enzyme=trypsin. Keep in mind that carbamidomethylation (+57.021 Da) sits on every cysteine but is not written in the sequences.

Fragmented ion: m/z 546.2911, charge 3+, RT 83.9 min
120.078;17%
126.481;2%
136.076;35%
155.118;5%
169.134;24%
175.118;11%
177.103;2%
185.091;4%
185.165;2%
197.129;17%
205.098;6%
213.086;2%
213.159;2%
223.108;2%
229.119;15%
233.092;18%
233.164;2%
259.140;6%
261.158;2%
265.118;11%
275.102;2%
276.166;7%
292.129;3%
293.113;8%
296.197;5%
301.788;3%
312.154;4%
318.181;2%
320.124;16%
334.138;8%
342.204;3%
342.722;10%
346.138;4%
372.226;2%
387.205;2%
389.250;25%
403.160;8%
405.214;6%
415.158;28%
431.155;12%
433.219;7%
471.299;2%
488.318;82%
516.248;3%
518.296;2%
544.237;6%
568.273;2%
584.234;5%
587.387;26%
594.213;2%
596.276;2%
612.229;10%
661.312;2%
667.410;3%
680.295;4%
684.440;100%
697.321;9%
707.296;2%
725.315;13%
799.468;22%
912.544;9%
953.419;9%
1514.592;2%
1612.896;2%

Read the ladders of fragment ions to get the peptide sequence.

A neutral mass of 1635.851 Da follows from the precursor at m/z 546.2911 with charge 3+.

y series read C-terminus first; origin at water plus a proton (19.018):
y1 175.118: +156.100 = R
y2 276.166: +101.048 = T
y3 389.250: +113.084 = L/I
y4 488.318: +99.068 = V
y5 587.387: +99.069 = V
y6 684.440: +97.053 = P
y7 799.468: +115.028 = D
y8 912.544: +113.076 = L/I
End of the y ladder to MH+: 724.31 = an unread stretch

With a proton (1.007) as the starting point, the b ladder from the N-terminus reads:
b2 293.113: +292.106 = tentatively E + Y, order unknown
b? 612.229: +319.116 = an unread stretch
b? 725.315: +113.086 = L/I
b? 953.419: +228.104 = tentatively D + L/I, or E + V, or M + P, or N + N, order unknown

What the steps support is [292.106 Da][319.116 Da]LLDPVVLTR; they leave the rest open. L = Leu or Ile.

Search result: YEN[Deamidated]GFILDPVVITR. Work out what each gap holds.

Gap 292.106 -> YE (292.106)
Gap 319.116 -> N[Deamidated]GF (319.117)
Calculated mass 1635.851 Da; observed 1635.851 Da.

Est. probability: 95%
Matched peaks:
imm Y: 136.076
internal-PV-28: 169.134
y1: 175.118
internal-GF-28: 177.103
internal-DP-28: 185.091
internal-VI-28: 185.165
internal-PV: 197.129
internal-GF: 205.098
internal-DP: 213.086
internal-VI: 213.159
internal-LD: 229.119
internal-FI-28: 233.164
y2-17: 259.140
internal-FI: 261.158
a2: 265.118
b2-18: 275.102
y2: 276.166
b2: 293.113
internal-PVV: 296.197
internal-DPV: 312.154
internal-GFI: 318.181
internal-N[Deamidated]GF: 320.124
internal-ILD: 342.204
y6^2: 342.722
y3-17: 372.226
y3: 389.250
y4: 488.318
a5: 584.234
y5: 587.387
b5-18: 594.213
b5: 612.229
y6-17: 667.410
y6: 684.440
a6: 697.321
b6-18: 707.296
b6: 725.315
y7: 799.468
y8: 912.544
b8: 953.419